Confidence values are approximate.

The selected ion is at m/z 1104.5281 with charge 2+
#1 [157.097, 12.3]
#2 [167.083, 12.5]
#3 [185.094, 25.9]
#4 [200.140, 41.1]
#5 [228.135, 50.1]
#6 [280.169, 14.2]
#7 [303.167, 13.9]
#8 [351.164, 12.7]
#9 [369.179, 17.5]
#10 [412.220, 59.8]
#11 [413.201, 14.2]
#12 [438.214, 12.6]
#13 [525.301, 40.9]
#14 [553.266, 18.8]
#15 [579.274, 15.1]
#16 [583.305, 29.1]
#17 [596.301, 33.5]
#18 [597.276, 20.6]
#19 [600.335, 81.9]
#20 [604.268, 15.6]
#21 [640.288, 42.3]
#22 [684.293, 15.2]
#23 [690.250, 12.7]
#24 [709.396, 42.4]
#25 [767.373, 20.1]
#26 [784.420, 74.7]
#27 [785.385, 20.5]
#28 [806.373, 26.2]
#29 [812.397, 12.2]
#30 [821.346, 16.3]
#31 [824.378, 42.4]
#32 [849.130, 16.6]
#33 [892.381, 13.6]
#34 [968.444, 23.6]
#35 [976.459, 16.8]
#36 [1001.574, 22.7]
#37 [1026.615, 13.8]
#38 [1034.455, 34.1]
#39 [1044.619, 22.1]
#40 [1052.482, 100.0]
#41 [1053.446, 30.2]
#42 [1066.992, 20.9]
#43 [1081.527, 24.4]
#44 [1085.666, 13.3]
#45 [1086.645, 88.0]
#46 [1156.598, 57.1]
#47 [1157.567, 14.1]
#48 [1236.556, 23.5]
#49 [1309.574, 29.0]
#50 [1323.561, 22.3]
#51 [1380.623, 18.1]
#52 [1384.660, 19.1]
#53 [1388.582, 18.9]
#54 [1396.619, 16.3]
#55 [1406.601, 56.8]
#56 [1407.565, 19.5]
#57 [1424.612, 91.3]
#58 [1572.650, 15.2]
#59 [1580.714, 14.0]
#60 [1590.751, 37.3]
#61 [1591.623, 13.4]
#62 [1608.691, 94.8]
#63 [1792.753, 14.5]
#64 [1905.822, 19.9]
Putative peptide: (-17.03)-QEKPSSPSPMPSSTPSPSLNLG [very likely]
Chemical formula: C94H150N24O35S | Calculated mass: 2207.0416 Da | Matched intensity: 60% | Cleavages seen: 10 of 21 | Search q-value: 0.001 | Protein: Caveolae-associated protein 2 (CAVIN2, O95810) | Taxon: Homo sapiens
Fragment ions:
303.17: y3
600.34: y6
784.42: y8
1156.60: y12
1384.66: y14
369.18: b3
553.27: b5
640.29: b6
824.38: b8
1052.48: b10
1236.56: b12
1424.61: b14
1608.69: b16
1066.99: b21++
583.31: y6-NH3
351.16: b3-H2O
806.37: b8-H2O
1034.46: b10-H2O
1406.60: b14-H2O
157.10: internal PS-CO
167.08: internal PS-H2O
185.09: internal PS
200.14: internal LN-CO
228.14: internal LN
412.22: internal PSLN
525.30: internal PSLNL
596.30: internal PSPSLN

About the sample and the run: The sample originates from Homo sapiens. The samples were not digested with a protease. Mass spectrometer: Q Exactive HF.